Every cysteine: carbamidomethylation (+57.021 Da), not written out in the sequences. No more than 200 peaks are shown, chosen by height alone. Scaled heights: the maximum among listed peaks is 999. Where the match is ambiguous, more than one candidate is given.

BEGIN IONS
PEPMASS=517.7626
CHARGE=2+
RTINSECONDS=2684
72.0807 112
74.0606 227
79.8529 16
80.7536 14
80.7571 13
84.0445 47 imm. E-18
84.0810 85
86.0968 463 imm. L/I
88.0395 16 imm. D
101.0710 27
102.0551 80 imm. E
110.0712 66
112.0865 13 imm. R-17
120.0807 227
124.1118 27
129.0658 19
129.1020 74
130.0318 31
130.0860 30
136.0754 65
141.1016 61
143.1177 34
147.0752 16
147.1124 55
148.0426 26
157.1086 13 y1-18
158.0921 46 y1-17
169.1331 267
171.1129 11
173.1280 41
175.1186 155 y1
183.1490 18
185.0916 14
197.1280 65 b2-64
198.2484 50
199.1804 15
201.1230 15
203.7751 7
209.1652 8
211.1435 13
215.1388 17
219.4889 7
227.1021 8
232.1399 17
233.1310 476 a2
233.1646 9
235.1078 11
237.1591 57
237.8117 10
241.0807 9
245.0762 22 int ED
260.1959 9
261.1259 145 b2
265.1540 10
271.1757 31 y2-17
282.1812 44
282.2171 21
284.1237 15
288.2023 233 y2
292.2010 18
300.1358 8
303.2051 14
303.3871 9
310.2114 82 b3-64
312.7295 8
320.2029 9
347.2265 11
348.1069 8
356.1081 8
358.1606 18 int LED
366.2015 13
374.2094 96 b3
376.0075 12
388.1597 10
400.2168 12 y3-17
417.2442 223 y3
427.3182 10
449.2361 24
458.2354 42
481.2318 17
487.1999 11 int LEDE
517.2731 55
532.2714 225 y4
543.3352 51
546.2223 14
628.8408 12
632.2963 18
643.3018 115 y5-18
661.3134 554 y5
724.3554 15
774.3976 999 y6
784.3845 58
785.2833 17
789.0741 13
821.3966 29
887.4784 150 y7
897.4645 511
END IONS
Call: M(+15.99)LLEDELR, 99%
Formula: C43H75N11O16S | Monoisotopic mass: 1033.5114 Da | Intensity explained: 59% | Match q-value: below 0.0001 | From protein: ADP-ribosylation factor (G4VDJ6) | Residues: 110-117 | Taxon: Schistosoma mansoni | Residues whose order the peaks leave open: none

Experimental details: Sample from Schistosoma mansoni. Cleavage enzyme: trypsin. Mass spectrometer: Q Exactive HF.